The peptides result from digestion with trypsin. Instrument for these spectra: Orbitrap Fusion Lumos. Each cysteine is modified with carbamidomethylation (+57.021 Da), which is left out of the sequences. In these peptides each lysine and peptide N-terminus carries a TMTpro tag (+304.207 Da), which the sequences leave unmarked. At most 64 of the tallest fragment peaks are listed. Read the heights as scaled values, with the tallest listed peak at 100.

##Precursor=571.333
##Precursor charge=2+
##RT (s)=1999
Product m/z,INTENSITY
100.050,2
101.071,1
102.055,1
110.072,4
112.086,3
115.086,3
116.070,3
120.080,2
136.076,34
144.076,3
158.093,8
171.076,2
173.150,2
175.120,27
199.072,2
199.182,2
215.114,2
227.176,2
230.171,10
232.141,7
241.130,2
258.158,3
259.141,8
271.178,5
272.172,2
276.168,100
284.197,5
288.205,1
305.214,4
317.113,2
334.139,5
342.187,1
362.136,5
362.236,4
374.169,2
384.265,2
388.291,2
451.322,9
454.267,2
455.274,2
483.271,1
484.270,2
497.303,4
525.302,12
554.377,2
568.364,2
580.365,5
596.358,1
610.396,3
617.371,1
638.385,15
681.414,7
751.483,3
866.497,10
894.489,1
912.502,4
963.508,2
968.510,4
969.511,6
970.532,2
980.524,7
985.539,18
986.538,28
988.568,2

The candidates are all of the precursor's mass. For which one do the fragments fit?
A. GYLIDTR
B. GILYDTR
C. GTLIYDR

Option: A; peptide: GYLIDTR. Ion types: b and y; matched: 6 for A, 4 for B and 2 for C.

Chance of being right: 0.90
Identified fragments:
175.120 y(1)
276.168 y(2)
362.236 b(1)
525.302 b(2)
638.385 b(3)
866.497 b(5)
158.093 y(1)-NH3
258.158 y(2)-H2O
259.141 y(2)-NH3
374.169 y(3)-NH3
497.303 a(2)
610.396 a(3)
199.182 internal LI-CO
227.176 internal LI
112.086 R-NH3 immonium
136.076 Y immonium
305.214 cleaved tag